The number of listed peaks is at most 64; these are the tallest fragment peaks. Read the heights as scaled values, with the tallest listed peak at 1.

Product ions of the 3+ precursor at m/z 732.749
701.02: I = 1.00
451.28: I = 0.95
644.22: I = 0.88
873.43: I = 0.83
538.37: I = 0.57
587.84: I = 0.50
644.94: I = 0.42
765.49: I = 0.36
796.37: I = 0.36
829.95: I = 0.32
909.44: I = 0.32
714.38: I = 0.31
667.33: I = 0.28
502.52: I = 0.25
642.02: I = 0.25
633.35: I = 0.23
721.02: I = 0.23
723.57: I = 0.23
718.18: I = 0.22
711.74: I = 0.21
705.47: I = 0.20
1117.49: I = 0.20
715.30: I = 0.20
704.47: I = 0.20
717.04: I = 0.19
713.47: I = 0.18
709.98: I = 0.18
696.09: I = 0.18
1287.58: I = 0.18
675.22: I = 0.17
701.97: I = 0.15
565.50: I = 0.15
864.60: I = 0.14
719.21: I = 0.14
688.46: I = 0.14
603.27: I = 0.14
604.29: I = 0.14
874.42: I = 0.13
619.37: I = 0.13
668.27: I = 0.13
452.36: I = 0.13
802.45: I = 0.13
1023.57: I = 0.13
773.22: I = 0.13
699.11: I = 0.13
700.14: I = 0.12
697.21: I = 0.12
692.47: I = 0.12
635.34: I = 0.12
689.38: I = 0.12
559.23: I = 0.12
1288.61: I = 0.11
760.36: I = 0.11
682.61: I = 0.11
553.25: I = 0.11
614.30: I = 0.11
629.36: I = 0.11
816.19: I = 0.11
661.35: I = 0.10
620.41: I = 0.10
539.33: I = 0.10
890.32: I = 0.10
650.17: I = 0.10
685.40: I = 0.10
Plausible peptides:
  [TMTpro]-SQVVDGGGIGIIEESK[TMTpro] - very high
Modifications: a TMTpro tag on the N-terminus and a TMTpro tag on K16 | Monoisotopic mass: 2195.2295 Da | Matched intensity: 53% | Cleavage: one end was not made by the enzyme | Residues the ladder does not order: S1-V3, V4-D5, G6-I9
Identified fragments: y1+ 451.28; y1+ isotope 452.36; y2+ 538.37; y2+ isotope 539.33; b9++ 559.23; b10++ 587.84; b3+ 619.37; b11-H2O++ 635.34; b11++ 644.22; y3+ 667.33; y3+ isotope 668.27; y11++ 682.61; b12++ 701.02; b13++ 765.49; y4+ 796.37; b14++ 829.95; b15-H2O++ 864.60; b15++ 873.43; y5+ 909.44; b9+ 1117.49; b11+ 1287.58; b11+ isotope 1288.61

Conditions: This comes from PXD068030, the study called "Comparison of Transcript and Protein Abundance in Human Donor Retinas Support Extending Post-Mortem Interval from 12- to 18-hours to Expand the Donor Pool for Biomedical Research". Sample organism: Homo sapiens. Sample details: material: retina (macular punch inferior to fovea); mixed in multiplex: post-mortem interval 12 h and 18 h, 7 donors; fraction: high pH fraction 22% acetonitrile. Proteins were digested with trypsin. The spectra come from Orbitrap Eclipse, and fragmentation was by CID. Expect fragment mass errors of up to 0.5 m/z.